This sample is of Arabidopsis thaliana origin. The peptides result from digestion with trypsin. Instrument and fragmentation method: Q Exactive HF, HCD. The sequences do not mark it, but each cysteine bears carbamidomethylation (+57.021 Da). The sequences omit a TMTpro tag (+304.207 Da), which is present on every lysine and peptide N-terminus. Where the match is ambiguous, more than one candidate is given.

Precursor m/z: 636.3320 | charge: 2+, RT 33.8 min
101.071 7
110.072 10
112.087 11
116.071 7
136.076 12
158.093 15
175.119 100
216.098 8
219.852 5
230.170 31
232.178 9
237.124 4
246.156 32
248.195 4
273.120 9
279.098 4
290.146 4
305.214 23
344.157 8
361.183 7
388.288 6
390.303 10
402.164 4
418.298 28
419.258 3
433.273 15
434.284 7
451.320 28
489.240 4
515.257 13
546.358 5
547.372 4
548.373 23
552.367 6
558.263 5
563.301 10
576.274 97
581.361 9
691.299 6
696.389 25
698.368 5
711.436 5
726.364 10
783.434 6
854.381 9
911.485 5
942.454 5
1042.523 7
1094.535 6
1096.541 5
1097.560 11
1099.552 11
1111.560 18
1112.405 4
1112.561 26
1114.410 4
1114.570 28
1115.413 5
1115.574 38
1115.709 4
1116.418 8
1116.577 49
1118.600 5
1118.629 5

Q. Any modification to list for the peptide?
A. No, there is none to report.

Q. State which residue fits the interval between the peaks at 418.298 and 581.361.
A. Subtraction gives 163.063, which matches the residue mass of tyrosine (Y) (163.063).

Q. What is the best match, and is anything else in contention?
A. LYDSQADR
Chance of being right: 0.99

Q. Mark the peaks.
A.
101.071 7 immonium Q
110.072 10 ?
112.087 11 immonium R-NH3
116.071 7 ?
136.076 12 immonium Y
158.093 15 y1-NH3
175.119 100 y1
216.098 8 internal-SQ
219.852 5 ?
230.170 31 ?
232.178 9 ?
237.124 4 ?
246.156 32 ?
248.195 4 ?
273.120 9 y2-NH3
279.098 4 internal-YD
290.146 4 y2
305.214 23 cleaved tag
344.157 8 y3-NH3
361.183 7 y3
388.288 6 ?
390.303 10 a1
402.164 4 internal-DSQA
418.298 28 b1
419.258 3 ?
433.273 15 ?
434.284 7 ?
451.320 28 ?
489.240 4 y4
515.257 13 ?
546.358 5 ?
547.372 4 ?
548.373 23 ?
552.367 6 ?
558.263 5 y5-H2O
563.301 10 ?
576.274 97 y5
581.361 9 b2
691.299 6 y6
696.389 25 b3
698.368 5 ?
711.436 5 ?
726.364 10 ?
783.434 6 ?
854.381 9 ?
911.485 5 b5
942.454 5 ?
1042.523 7 ?
1094.535 6 ?
1096.541 5 ?
1097.560 11 ?
1099.552 11 ?
1111.560 18 ?
1112.405 4 ?
1112.561 26 ?
1114.410 4 ?
1114.570 28 ?
1115.413 5 ?
1115.574 38 ?
1115.709 4 ?
1116.418 8 ?
1116.577 49 ?
1118.600 5 ?
1118.629 5 ?